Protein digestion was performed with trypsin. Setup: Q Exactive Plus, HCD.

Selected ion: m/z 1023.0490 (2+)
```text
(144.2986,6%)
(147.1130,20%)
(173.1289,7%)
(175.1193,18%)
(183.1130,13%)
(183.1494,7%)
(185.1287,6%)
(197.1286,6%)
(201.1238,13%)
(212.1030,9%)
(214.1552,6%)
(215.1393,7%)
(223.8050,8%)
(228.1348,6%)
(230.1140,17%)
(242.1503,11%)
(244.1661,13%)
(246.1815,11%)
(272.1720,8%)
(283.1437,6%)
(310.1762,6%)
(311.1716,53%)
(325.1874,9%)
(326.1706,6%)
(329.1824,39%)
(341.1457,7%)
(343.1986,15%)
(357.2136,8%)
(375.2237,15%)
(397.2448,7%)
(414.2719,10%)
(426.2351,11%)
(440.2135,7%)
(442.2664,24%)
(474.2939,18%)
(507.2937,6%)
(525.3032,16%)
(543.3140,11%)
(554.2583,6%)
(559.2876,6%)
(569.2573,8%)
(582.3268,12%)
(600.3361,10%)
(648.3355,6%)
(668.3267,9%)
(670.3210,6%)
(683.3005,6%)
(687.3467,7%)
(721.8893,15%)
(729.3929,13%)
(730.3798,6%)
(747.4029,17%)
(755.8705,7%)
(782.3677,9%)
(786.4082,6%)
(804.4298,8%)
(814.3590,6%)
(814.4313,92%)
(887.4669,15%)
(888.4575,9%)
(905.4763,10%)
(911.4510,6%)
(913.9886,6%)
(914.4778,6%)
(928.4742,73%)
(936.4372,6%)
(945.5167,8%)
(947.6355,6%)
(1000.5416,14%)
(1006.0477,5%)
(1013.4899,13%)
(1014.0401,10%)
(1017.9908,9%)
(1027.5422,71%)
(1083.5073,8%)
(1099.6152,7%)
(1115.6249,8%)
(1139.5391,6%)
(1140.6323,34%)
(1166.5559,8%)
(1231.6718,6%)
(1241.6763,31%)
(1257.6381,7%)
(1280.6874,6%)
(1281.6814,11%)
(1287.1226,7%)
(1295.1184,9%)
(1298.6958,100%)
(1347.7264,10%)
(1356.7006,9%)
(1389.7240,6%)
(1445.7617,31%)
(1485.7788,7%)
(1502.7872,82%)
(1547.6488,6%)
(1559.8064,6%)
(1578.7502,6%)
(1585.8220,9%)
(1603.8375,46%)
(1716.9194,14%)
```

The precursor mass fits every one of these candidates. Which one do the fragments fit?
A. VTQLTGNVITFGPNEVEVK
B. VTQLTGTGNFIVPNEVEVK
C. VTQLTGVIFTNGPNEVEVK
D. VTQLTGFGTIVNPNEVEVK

Answer: D

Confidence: secure
Fragment annotation: 147.1130 (y1) | 173.1289 (a2) | 183.1130 (b2-H2O) | 197.1286 (int LT-H2O) | 201.1238 (b2) | 212.1030 (int NP) | 214.1552 (int QL-CO) | 215.1393 (int LT) | 230.1140 (int TQ) | 242.1503 (int QL) | 246.1815 (y2) | 311.1716 (b3-H2O) | 325.1874 (int TQL-H2O) | 329.1824 (b3) | 341.1457 (int PNE) | 343.1986 (int TQL) | 357.2136 (y3-H2O) | 375.2237 (y3) | 414.2719 (a4) | 440.2135 (int PNEV) | 442.2664 (b4) | 474.2939 (y4) | 525.3032 (b5-H2O) | 543.3140 (b5) | 569.2573 (int PNEVE) | 582.3268 (b6-H2O) | 600.3361 (b6) | 668.3267 (int PNEVEV) | 729.3929 (b7-H2O) | 730.3798 (b7-NH3) | 747.4029 (b7) | 786.4082 (b8-H2O) | 804.4298 (b8) | 814.4313 (y7) | 887.4669 (b9-H2O) | 905.4763 (b9) | 911.4510 (y8-NH3) | 913.9886 (y17-H2O^2+) | 914.4778 (y17-NH3^2+) | 928.4742 (y8) | 1000.5416 (b10-H2O) | 1014.0401 (parent-H2O^2+) | 1027.5422 (y9) | 1099.6152 (b11-H2O) | 1140.6323 (y10) | 1231.6718 (b12) | 1241.6763 (y11) | 1280.6874 (y12-H2O) | 1281.6814 (y12-NH3) | 1298.6958 (y12) | 1445.7617 (y13) | 1502.7872 (y14) | 1585.8220 (y15-H2O) | 1603.8375 (y15) | 1716.9194 (y16)